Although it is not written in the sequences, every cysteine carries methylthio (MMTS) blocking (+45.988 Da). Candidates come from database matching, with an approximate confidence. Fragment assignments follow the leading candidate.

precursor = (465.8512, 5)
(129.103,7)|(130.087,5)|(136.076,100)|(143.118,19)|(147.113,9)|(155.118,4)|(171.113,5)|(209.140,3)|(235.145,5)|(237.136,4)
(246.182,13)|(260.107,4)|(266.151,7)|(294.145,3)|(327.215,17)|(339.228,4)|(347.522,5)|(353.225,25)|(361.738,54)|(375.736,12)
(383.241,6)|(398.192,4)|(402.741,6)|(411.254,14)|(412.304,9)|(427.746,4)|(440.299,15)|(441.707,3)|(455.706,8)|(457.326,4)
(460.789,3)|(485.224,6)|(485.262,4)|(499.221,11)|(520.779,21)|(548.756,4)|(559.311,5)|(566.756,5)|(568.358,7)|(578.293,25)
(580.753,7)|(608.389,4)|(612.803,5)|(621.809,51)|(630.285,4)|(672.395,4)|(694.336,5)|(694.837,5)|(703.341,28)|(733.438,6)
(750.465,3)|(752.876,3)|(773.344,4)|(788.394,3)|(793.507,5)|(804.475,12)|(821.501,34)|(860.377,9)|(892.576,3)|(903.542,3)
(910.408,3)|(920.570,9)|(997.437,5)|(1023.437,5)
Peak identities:
m/z 136.076: Imm-Y
m/z 621.809: y11++
m/z 821.501: b8
m/z 703.341: y12++
m/z 578.293: y10++
m/z 520.779: y9++
m/z 143.118: internal-LG-CO
m/z 327.215: b3
m/z 440.299: b4
m/z 411.254: b8++
m/z 246.182: y2
m/z 804.475: b8-NH3
m/z 375.736: b7++
m/z 147.113: y1
m/z 412.304: a4
m/z 920.570: b9
m/z 568.358: b5
m/z 129.103: y1-H2O
m/z 383.241: y3
m/z 733.438: b7-NH3
m/z 402.741: b8-NH3++
m/z 612.803: y11-H2O++
m/z 130.087: y1-NH3
m/z 171.113: internal-LG
m/z 347.522: y9+++
m/z 793.507: a8
m/z 694.837: y12-H2O++ isotope
m/z 694.336: y12-H2O++
m/z 237.136: internal-HV
m/z 485.262: y8++
m/z 427.746: y7++
m/z 752.876: y13++
m/z 788.394: y14++
m/z 892.576: a9
m/z 903.542: b9-NH3
m/z 209.140: internal-HV-CO
m/z 460.789: b9++
m/z 750.465: b7
Proposed sequence: RLGIQT[Dehydrated]VAVYSDADRDSLHVK
Assignment confidence: very likely, 90%
Mass error: -1.7 ppm
Bond coverage: 14 of 20
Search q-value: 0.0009
Neutral mass: 2324.220 Da

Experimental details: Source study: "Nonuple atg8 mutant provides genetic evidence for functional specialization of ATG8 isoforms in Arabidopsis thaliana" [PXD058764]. Sample organism: Arabidopsis thaliana. Recorded for this sample: strain: Col-0; material: seedlings, 7-day-old; extract: streptavidin pull-down of biotinylated proteins, on-bead trypsin digest. Proteolysis was carried out with trypsin. Fragmentation: HCD; instrument: Orbitrap Exploris 480.